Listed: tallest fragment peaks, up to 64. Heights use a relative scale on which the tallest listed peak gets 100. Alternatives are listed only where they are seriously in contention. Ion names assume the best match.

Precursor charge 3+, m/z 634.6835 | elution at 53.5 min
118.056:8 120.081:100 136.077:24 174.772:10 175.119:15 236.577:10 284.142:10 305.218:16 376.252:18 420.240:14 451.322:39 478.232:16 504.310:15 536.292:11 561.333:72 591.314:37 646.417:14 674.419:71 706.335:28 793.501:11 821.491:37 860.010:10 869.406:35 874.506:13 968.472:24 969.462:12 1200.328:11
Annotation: 175.119 is y_1; 478.232 is y_4; 591.314 is y_5; 706.335 is y_6; 869.406 is y_7; 968.472 is y_8; 376.252 is b_1; 504.310 is b_2; 561.333 is b_3; 674.419 is b_4; 821.491 is b_5; 120.081 is imm F; 136.077 is imm Y; 305.218 is tag ion
Call: (+304.21)-AQGIFLVYDISSER
Estimated confidence: confident, 99%
PTMs: a TMTpro tag on the N-terminus | Mass error: +3.5 ppm | Matched intensity: 74% | Bond coverage: 11 of 13 | Taxon: Mus musculus | Precursor neutral mass: 1901.029 Da | Order not fixed by the main ion series: S11-E13

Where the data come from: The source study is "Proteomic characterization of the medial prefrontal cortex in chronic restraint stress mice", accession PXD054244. Taxon: Mus musculus. Sample conditions: material: medial prefrontal cortex. For digestion, trypsin was used. The spectra were recorded on Orbitrap Fusion Lumos.